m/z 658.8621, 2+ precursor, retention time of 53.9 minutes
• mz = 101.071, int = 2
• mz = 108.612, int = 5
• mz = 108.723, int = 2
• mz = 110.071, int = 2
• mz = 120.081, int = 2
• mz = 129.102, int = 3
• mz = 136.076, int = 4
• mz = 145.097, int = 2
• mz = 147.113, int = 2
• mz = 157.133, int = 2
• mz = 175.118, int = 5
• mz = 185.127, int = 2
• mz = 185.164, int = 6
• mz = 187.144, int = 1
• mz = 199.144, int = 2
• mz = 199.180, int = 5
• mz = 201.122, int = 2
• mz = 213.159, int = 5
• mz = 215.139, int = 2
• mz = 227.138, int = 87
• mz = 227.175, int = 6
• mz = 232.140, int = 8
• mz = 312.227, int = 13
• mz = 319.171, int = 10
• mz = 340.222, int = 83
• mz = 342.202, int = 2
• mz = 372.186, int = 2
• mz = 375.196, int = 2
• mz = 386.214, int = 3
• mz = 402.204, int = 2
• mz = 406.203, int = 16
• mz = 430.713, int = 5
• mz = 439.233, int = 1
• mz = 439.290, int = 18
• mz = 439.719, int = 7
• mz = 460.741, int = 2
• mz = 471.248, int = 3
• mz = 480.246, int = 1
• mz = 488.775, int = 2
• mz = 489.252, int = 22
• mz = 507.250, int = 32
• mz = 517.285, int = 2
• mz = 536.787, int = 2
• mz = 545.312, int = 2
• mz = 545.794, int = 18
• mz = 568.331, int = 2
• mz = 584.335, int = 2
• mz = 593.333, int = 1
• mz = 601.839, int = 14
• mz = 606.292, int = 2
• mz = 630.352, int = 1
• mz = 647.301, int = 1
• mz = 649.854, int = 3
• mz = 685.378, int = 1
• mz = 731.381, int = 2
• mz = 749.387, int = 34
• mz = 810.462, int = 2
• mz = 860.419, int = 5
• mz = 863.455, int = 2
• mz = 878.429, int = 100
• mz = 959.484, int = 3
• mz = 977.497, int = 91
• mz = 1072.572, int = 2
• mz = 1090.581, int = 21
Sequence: [Acetyl]-ALLVEK[GG]TSSGR
Estimated confidence: 0.99
Modified residues: acetylation on the N-terminus and a diglycine remnant of ubiquitin on K6
Elemental formula: C55H97N17O20
Cleavages seen: 9 of 10
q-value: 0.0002
Precursor neutral mass: 1315.710 Da
Order not fixed by the main ion series: A1-L2
Ions assigned: y1+ = 175.118; y2+ = 232.140; y3+ = 319.171; y4+ = 406.203; y5+ = 507.250; y6+ = 749.387; y6++ = 375.196; y7+ = 878.429; y7++ = 439.719; y8+ = 977.497; y8++ = 489.252; y9+ = 1090.581; y9++ = 545.794; b2+ = 227.138; b3+ = 340.222; b4+ = 439.290; b5+ = 568.331; b6+ = 810.462; y6-H2O+ = 731.381; y7-H2O+ = 860.419; y7-H2O++ = 430.713; y8-H2O+ = 959.484; y8-H2O++ = 480.246; y9-H2O+ = 1072.572; y9-H2O++ = 536.787; y10-H2O++ = 593.333; a2+ = 199.144; a3+ = 312.227; precursor-H2O++ = 649.854; internal LV-CO = 185.164; internal LL-CO = 199.180; internal LV = 213.159; internal LL = 227.175; internal LVE = 342.202; internal EK[GG] = 372.186; internal LVEK[GG] = 584.335

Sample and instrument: The analysed material came from Arabidopsis thaliana. Arabidopsis seedlings carrying inducible VND7-VP16-GR, vector control, and seiv6 or seiv9 suppressor mutants were treated with dexamethasone or DMSO for 6 h. Ubiquitinated peptides were enriched and profiled to see how VND7 induction changes ubiquitination and how seiv mutations disturb it. The sample: material: seedling; treatment: dexamethasone (DEX); dose: 10 uM; time: 6 h; medium: Murashige and Skoog medium; extract: ubiquitin remnant (K-ε-GG) peptide immunoprecipitation. The sample was digested using trypsin. Fragment spectra were generated by HCD and measured on Q Exactive Plus.